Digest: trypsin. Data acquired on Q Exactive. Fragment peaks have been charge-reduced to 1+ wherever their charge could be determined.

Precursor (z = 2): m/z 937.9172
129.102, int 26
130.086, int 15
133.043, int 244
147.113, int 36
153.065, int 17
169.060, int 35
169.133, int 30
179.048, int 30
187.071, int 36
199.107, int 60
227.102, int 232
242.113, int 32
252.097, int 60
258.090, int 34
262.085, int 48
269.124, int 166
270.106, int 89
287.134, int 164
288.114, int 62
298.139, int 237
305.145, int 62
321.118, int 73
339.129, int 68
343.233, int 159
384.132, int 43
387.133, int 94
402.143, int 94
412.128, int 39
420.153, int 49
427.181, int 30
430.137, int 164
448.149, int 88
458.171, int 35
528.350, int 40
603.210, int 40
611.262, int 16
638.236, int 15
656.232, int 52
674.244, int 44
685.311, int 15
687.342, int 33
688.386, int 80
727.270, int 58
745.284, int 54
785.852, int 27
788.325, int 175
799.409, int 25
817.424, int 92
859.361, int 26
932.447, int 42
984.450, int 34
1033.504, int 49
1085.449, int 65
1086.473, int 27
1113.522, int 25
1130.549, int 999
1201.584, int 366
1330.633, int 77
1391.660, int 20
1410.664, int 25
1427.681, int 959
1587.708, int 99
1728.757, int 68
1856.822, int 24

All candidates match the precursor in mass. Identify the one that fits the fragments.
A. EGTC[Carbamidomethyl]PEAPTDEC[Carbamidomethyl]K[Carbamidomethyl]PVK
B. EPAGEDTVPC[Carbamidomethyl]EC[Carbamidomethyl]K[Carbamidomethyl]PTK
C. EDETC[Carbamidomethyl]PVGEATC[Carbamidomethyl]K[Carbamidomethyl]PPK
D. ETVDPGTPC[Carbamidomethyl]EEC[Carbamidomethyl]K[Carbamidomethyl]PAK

Selected: A, EGTC[Carbamidomethyl]PEAPTDEC[Carbamidomethyl]K[Carbamidomethyl]PVK.

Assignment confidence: 90%
Fragment assignments:
| m/z | ion |
|---|---|
| 129.102 | y1-18 |
| 130.086 | y1-17 |
| 133.043 | immonium C(cam) |
| 147.113 | y1 |
| 169.060 | b2-18 |
| 187.071 | b2 |
| 199.107 | int PT |
| 227.102 | int PE |
| 258.090 | int C[Carbamidomethyl]P |
| 262.085 | int TC[Carbamidomethyl] |
| 270.106 | b3-18 |
| 288.114 | b3 |
| 298.139 | int PEA |
| 343.233 | y3 |
| 387.133 | int C[Carbamidomethyl]PE |
| 420.153 | a4 |
| 430.137 | b4-18 |
| 448.149 | b4 |
| 458.171 | int C[Carbamidomethyl]PEA |
| 528.350 | y4 |
| 603.210 | int PTDEC[Carbamidomethyl] |
| 611.262 | int PEAPTD |
| 656.232 | b6-18 |
| 674.244 | b6 |
| 688.386 | y5 |
| 727.270 | b7-18 |
| 745.284 | b7 |
| 785.852 | y13-17^2 |
| 788.325 | int PTDEC[Carbamidomethyl]K[Carbamidomethyl] |
| 799.409 | y6-18 |
| 817.424 | y6 |
| 932.447 | y7 |
| 1033.504 | y8 |
| 1113.522 | y9-17 |
| 1130.549 | y9 |
| 1201.584 | y10 |
| 1330.633 | y11 |
| 1410.664 | y12-17 |
| 1427.681 | y12 |
| 1587.708 | y13 |
| 1728.757 | y15-17 |